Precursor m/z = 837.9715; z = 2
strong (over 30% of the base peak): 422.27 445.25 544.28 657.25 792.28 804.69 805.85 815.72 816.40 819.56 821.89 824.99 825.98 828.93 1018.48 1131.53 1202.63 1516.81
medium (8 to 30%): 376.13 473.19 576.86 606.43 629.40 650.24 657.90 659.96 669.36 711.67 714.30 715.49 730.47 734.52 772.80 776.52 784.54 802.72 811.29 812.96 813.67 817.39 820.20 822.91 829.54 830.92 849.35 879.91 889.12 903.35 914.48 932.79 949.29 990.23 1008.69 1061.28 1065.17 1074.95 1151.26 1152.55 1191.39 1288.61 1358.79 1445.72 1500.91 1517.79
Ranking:
1) [TMT6plex]-SGVALGEAC[Carbamidomethyl]TIVLR, confident
Theoretical neutral mass: 1673.9337 Da; Error: -3.2 ppm; Bonds covered: 8 of 13; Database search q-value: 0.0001; Source protein: T-complex protein 1 subunit beta (Cct2, Q5XIM9); Protein positions: 363-376; Peptide ends: one end was not made by the enzyme
Peak annotations:
- y9, 1018.48
- y10, 1131.53
- y11, 1202.63
- y13, 1358.79
- b3, 473.19
- b4, 544.28
- b5, 657.25
- b6, 714.30
- b8, 914.48
- b11, 1288.61
- b13, 1500.91
- a3, 445.25
- a5, 629.40
- parent-H2O^2, 828.93
- b6 13C, 715.49

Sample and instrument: The analysed material came from Rattus norvegicus. Sample details: strain: Han Wistar (RjHan:WI); time: 12 weeks on diet; diet: CDAA and CSAA animals mixed in one TMT plex. The protease used was trypsin. How were the spectra acquired? On Orbitrap Fusion Lumos, using CID. Expect fragment mass errors of up to 0.5 m/z.